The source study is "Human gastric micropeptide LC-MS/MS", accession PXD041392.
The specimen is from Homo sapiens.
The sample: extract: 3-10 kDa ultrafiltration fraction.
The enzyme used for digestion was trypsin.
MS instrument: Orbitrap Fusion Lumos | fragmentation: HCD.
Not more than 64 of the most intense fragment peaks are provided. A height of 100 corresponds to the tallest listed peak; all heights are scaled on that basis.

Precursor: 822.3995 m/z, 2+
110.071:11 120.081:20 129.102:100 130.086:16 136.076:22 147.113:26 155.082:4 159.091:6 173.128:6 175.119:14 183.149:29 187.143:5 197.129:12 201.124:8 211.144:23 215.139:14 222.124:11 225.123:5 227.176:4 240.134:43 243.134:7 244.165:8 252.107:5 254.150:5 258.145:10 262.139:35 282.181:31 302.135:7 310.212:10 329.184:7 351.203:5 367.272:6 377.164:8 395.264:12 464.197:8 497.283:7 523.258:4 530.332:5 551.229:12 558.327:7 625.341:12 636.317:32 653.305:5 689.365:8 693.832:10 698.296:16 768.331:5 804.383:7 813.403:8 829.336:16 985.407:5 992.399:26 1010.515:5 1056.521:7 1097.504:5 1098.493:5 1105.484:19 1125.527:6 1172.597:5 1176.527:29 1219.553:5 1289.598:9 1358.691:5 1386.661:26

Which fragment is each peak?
[(147.113, "y1 +K"), (262.139, "y2 +D"), (377.164, "y3 +N(deam)"), (464.197, "y4 +S"), (551.229, "y5 +S"), (698.296, "y6 +F"), (829.336, "y7 +M"), (992.399, "y8 +Y"), (1105.484, "y9 +L"), (1176.527, "y10 +A"), (1289.598, "y11 +L"), (1386.661, "y12 +P"), (693.832, "y12²⁺"), (258.145, "b2 +EK"), (129.102, "y1-H2O"), (130.086, "y1-NH3"), (240.134, "b2-H2O"), (813.403, "p-H2O²⁺"), (183.149, "internal PL-CO"), (211.144, "internal PL"), (282.181, "internal PLA"), (395.264, "internal PLAL"), (558.327, "internal PLALY"), (689.365, "internal PLALYM"), (120.081, "imm. F"), (136.076, "imm. Y")]

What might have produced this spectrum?
EKPLALYMFSSN(deam)DK [secure, 99%]

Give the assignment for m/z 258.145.
At m/z 258.145: b2, corresponding to the first 2 residues (EK), charge 1+.

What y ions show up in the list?
y1, y2, y3, y4, y5, y6, y7, y8, y9, y10, y11 and y12.